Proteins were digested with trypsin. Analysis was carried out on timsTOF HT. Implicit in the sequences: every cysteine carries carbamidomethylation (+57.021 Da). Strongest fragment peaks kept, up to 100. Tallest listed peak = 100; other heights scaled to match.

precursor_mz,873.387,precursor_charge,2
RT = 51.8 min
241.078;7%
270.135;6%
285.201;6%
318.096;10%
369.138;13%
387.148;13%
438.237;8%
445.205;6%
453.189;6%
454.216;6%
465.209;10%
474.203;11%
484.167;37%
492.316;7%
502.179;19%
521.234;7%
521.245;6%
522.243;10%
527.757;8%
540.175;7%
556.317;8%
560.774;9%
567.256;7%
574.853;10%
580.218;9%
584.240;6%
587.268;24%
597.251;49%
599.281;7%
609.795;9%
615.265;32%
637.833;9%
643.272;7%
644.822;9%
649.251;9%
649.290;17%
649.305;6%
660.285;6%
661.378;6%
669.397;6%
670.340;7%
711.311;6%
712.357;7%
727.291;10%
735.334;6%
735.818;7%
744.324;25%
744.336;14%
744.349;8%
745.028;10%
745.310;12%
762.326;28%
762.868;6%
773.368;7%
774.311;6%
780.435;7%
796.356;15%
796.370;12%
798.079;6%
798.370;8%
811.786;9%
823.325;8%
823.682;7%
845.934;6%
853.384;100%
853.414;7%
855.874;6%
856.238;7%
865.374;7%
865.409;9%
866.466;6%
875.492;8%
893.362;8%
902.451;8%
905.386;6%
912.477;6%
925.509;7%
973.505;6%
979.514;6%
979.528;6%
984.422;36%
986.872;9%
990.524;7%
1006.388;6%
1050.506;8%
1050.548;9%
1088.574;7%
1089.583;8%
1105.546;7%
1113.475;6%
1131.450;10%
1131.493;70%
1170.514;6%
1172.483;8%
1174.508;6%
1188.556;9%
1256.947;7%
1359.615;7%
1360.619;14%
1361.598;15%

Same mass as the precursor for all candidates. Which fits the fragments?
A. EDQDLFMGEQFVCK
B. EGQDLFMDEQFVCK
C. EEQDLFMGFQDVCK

C

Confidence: 99%
Peak annotations: 241.078 b2-H2O+; 369.138 b3-H2O+; 387.148 b3+; 484.167 b4-H2O+; 502.179 b4+; 521.234 y4+; 587.268 a5+; 597.251 b5-H2O+; 615.265 b5+; 649.290 y5+; 735.334 y12-H2O++; 735.818 y12-NH3++; 744.324 b6-H2O+; 744.336 y12++; 745.310 b6-NH3+; 762.326 b6+; 796.370 y6+; 853.384 y7+; 865.374 a7+; 893.362 b7+; 984.422 y8+; 1113.475 y9-H2O+; 1131.493 y9+; 1359.615 y11+